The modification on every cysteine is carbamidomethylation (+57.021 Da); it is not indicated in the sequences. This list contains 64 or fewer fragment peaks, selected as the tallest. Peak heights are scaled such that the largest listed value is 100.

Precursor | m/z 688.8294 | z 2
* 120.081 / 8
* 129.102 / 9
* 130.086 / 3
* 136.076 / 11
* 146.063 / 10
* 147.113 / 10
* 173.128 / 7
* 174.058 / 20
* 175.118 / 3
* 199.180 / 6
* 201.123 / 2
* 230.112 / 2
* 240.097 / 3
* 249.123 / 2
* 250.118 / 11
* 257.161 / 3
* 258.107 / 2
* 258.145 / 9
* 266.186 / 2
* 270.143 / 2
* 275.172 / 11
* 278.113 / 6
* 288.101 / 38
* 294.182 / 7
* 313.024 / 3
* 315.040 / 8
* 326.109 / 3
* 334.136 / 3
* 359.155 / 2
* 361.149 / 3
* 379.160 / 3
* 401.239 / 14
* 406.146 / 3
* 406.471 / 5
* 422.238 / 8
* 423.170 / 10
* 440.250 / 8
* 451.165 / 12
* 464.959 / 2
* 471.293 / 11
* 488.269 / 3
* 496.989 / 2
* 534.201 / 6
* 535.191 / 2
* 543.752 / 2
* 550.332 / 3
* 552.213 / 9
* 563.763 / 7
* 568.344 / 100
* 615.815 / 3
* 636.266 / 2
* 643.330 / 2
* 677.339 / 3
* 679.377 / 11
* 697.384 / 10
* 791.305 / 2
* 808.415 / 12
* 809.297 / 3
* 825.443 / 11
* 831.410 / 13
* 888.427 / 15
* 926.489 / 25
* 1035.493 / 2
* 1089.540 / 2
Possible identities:
* (+42.01)-MNYTQEPPVQK, 0.99
Elemental formula: C60H93N15O20S | Calculated monoisotopic mass: 1375.6442 Da | Mass error: +0.0 ppm | Explained intensity: 74% | Organism: Homo sapiens
Fragment matches:
* 120.081 / 8 "?"
* 129.102 / 9 "y1-H2O"
* 130.086 / 3 "y1-NH3"
* 136.076 / 11 "imm(Y)"
* 146.063 / 10 "a1"
* 147.113 / 10 "y1"
* 173.128 / 7 "?"
* 174.058 / 20 "b1"
* 175.118 / 3 "?"
* 199.180 / 6 "?"
* 201.123 / 2 "?"
* 230.112 / 2 "internal-TQ"
* 240.097 / 3 "internal-QE-H2O"
* 249.123 / 2 "?"
* 250.118 / 11 "internal-NY-CO"
* 257.161 / 3 "y2-H2O"
* 258.107 / 2 "internal-QE"
* 258.145 / 9 "y2-NH3"
* 266.186 / 2 "?"
* 270.143 / 2 "?"
* 275.172 / 11 "y2"
* 278.113 / 6 "internal-NY"
* 288.101 / 38 "b2"
* 294.182 / 7 "internal-PPV"
* 313.024 / 3 "?"
* 315.040 / 8 "?"
* 326.109 / 3 "?"
* 334.136 / 3 "?"
* 359.155 / 2 "internal-TQE"
* 361.149 / 3 "internal-NYT-H2O"
* 379.160 / 3 "internal-NYT"
* 401.239 / 14 "?"
* 406.146 / 3 "?"
* 406.471 / 5 "?"
* 422.238 / 8 "internal-PPVQ"
* 423.170 / 10 "a3"
* 440.250 / 8 "?"
* 451.165 / 12 "b3"
* 464.959 / 2 "?"
* 471.293 / 11 "y4"
* 488.269 / 3 "?"
* 496.989 / 2 "?"
* 534.201 / 6 "b4-H2O"
* 535.191 / 2 "b4-NH3"
* 543.752 / 2 "?"
* 550.332 / 3 "?"
* 552.213 / 9 "b4"
* 563.763 / 7 "?"
* 568.344 / 100 "y5"
* 615.815 / 3 "?"
* 636.266 / 2 "?"
* 643.330 / 2 "?"
* 677.339 / 3 "?"
* 679.377 / 11 "y6-H2O"
* 697.384 / 10 "y6"
* 791.305 / 2 "b6-H2O"
* 808.415 / 12 "y7-NH3"
* 809.297 / 3 "?"
* 825.443 / 11 "y7"
* 831.410 / 13 "?"
* 888.427 / 15 "?"
* 926.489 / 25 "y8"
* 1035.493 / 2 "?"
* 1089.540 / 2 "y9"

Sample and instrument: The sample was obtained from Homo sapiens. The technique used to fragment the peptides was HCD.